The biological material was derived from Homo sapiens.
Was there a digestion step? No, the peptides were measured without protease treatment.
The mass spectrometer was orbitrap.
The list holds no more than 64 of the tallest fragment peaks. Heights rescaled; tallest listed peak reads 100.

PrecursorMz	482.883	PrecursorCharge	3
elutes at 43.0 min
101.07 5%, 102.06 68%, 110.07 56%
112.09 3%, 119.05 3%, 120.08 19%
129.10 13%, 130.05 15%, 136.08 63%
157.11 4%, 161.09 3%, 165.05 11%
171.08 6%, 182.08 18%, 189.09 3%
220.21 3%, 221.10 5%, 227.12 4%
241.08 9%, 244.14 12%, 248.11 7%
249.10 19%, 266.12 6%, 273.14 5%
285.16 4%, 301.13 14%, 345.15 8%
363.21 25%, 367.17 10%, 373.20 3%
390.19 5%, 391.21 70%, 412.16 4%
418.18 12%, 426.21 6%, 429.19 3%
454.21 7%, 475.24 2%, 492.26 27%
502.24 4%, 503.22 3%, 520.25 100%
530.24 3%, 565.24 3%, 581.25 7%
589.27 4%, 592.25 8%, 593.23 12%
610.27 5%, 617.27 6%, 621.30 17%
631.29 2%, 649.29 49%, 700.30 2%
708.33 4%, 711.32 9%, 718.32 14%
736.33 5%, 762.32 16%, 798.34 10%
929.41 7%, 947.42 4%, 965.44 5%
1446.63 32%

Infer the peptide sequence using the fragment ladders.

The precursor ion at m/z 482.883 carries charge 3+, so its neutral mass is 1445.627 Da.

y ladder from the C-terminus, baseline water + proton = 19.018:
y1 182.08: +163.06 = Y
y2 345.15: +163.07 = Y
y4 610.27: +265.12 = maybe H + Q; order not shown
y5 711.32: +101.05 = T
y6 798.34: +87.02 = S
Gap from the last y ion to MH+: 648.29 = an unread stretch

b series from the N-terminal end, starting value H+ (1.007):
b2 244.14: +243.13 = maybe D + K, or R + S; order not shown
b3 391.21: +147.07 = F
b4 520.25: +129.04 = E
b5 649.29: +129.04 = E
b6 736.33: +87.04 = S
b8 965.44: +229.11 = maybe Q + T; order not shown
What remains between the final b ion and the whole peptide (MH+, less water)? 463.18 = an unread stretch

b 965.44 plus y 610.27 differs from the neutral mass plus two protons by 128.07 = Q
b 965.44 plus y 345.15 differs from the neutral mass plus two protons by 137.05 = H

Reading, N- to C-terminus: <gap 243.13>FEESTQHYY (unresolved stretches are given as masses).

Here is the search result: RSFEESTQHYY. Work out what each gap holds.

- RS: calculated 243.133, observed 243.13
Its calculated mass is 1445.621 Da, and the precursor gives 1445.627.

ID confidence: 0.99
Marked peaks: {"immonium Q": 101.07, "immonium E": 102.06, "immonium H": 110.07, "immonium R-17": 112.09, "immonium F": 120.08, "immonium Y": 136.08, "internal ST-28": 161.09, "internal ST-18": 171.08, "y1": 182.08, "internal ST": 189.09, "b2-17": 227.12, "b2": 244.14, "internal QH": 266.12, "internal HY-28": 273.14, "internal HY": 301.13, "y2": 345.15, "a3": 363.21, "internal TQH": 367.17, "b3-18": 373.20, "b3": 391.21, "internal QHY": 429.19, "internal STQH": 454.21, "a4": 492.26, "b4-18": 502.24, "b4-17": 503.22, "b4": 520.25, "internal TQHY": 530.24, "y4-18": 592.25, "y4-17": 593.23, "y4": 610.27, "a5": 621.30, "b5-18": 631.29, "b5": 649.29, "a6": 708.33, "y5": 711.32, "b6-18": 718.32, "b6": 736.33, "y6": 798.34, "b8-18": 947.42, "b8": 965.44, "precursor": 1446.63}